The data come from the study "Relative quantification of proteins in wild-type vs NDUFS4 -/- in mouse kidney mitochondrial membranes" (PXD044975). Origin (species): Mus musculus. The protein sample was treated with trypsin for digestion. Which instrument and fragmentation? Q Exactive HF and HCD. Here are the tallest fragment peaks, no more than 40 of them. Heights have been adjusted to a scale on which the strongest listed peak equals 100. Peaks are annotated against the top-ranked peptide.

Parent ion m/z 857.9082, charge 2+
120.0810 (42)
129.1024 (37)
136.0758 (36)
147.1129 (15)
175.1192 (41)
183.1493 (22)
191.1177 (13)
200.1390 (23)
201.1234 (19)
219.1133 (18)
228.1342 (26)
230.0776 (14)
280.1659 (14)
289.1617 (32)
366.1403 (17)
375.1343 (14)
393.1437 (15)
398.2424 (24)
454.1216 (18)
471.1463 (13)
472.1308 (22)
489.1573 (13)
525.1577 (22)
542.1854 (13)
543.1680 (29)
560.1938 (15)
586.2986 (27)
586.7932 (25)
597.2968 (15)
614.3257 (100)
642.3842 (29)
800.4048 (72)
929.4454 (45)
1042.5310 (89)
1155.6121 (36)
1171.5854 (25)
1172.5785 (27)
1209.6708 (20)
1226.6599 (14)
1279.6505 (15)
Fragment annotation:
- 175.1192: y1
- 230.0776: internal DN
- 289.1617: y2
- 471.1463: b5-H2O
- 472.1308: b5-NH3
- 489.1573: b5
- 542.1854: b6-H2O
- 543.1680: b6-NH3
- 560.1938: b6
- 597.2968: y5-NH3
- 614.3257: y5
- 800.4048: y6
- 929.4454: y7
- 1042.5310: y8
- 1155.6121: y9
- 1226.6599: y10
Potential peptides: {"SGDNDAILEWPVENR": "very strong, 99%"}
Mods: none
Formula: C73H111N21O27
Monoisotopic mass: 1713.7958 Da
Backbone bonds with an ion: 8 of 14
From protein: Meprin A subunit alpha (Mep1a, P28825)
Location: 491-505
Stretches of unproven order: S1-D5, P11-E13